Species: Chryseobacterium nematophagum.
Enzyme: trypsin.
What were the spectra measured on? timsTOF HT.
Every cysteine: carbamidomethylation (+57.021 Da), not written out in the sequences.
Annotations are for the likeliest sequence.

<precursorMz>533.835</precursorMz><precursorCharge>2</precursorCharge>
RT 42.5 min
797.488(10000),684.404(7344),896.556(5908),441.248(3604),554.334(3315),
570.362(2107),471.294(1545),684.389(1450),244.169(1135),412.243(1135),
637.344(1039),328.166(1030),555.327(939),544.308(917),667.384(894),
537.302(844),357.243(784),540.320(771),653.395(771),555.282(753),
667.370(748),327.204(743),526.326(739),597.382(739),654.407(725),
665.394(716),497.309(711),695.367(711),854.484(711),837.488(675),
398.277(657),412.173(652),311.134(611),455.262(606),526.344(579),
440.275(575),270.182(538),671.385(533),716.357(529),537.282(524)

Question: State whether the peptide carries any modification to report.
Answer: Modifications to report: none.

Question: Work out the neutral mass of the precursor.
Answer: First m/z − 1.00728, then × 2: 1065.655 Da.

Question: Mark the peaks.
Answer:
- y2 +PK, 244.169
- y4 +NI, 471.294
- y5 +V, 570.362
- y6 +N, 684.404
- y7 +L, 797.488
- y8 +V, 896.556
- b3 +GIV, 270.182
- b5 +LN, 497.309
- y6-17, 667.384
- y8-17(2+), 440.275
- internal VLN, 327.204
- internal LNVN, 441.248

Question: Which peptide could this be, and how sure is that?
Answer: GIVLNVNIPK 99%

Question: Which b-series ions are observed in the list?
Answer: b3 and b5.